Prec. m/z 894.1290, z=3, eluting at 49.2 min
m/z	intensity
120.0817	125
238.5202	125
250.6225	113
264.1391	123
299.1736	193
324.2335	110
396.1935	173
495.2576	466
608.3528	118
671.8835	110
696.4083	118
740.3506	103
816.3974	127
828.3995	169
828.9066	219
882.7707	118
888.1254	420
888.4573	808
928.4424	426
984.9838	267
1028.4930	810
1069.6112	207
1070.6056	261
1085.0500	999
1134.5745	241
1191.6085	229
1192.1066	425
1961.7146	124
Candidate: QGLNVISIAEEMAYPYAREEGLAR (90%)
Modified residues: none; Theoretical neutral mass: 2679.3327 Da; Mass error: +12.1 ppm; Intensity explained: 77%; Bonds covered: 7 of 23; Species: Acididesulfobacillus acetoxydans; Neutral mass: 2679.365 Da
Matched peaks: 299.1736 b3, 396.1935 b4-NH3, 495.2576 b5-NH3, 608.3528 b6-NH3, 828.3995 y14++, 828.9066 y14++ 13C, 888.1254 precursor-H2O+++, 888.4573 precursor-NH3+++, 928.4424 y16++, 984.9838 y17++, 1028.4930 y18++, 1085.0500 y19++, 1134.5745 y20++, 1191.6085 y21++, 1192.1066 y21++ 13C

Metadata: Sampled organism(s): Acididesulfobacillus acetoxydans. Sample conditions: strain: DSM 29876; material: cells; medium: anoxic basal medium with glycerol and yeast extract; time: mid-exponential phase; treatment: nitrate as electron acceptor (20 mM nitrate). enzyme=trypsin. For these measurements the instrument was Orbitrap Exploris 480 and fragmentation was done by HCD.